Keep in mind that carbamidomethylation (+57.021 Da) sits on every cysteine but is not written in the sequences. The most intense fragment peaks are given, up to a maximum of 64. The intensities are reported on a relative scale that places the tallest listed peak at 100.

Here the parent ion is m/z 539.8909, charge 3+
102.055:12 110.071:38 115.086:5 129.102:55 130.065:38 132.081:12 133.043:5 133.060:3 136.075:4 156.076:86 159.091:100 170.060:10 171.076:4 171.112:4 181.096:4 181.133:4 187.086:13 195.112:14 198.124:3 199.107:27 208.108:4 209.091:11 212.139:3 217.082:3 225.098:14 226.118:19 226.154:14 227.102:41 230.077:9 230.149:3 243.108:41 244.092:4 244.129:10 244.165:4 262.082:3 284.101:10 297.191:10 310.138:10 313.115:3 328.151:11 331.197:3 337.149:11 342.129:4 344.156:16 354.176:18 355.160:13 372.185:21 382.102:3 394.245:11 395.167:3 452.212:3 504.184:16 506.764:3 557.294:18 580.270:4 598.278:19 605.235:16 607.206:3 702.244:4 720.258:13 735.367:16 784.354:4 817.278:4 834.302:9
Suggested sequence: KDQPEWNDTCTSH (prob. 0.99)
Monoisotopic mass: 1616.6525 Da
Backbone bonds with an ion: 10 of 12
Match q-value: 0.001
Peptide ends: one end was not made by the enzyme
Stretches of unproven order: K1-D2, P4-E5
Peak annotations:
102.055 imm E
110.071 imm H
133.043 imm C(cam)
156.076 y1
159.091 imm W
217.082 int. DT
225.098 y2-H2O
226.118 b2-H2O
227.102 b2-NH3
230.077 int. ND
243.108 y2
244.092 int. DQ
244.129 b2
344.156 y3
354.176 b3-H2O
355.160 b3-NH3
372.185 b3
452.212 b4-NH3
504.184 y4
580.270 b5-H2O
598.278 b5
605.235 y5
702.244 y6-H2O
720.258 y6
784.354 b6
817.278 y7-NH3
834.302 y7

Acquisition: Taxonomy: Mus musculus. The enzyme used for digestion was trypsin. The measurements used Q Exactive HF as the mass spectrometer and HCD for fragmentation.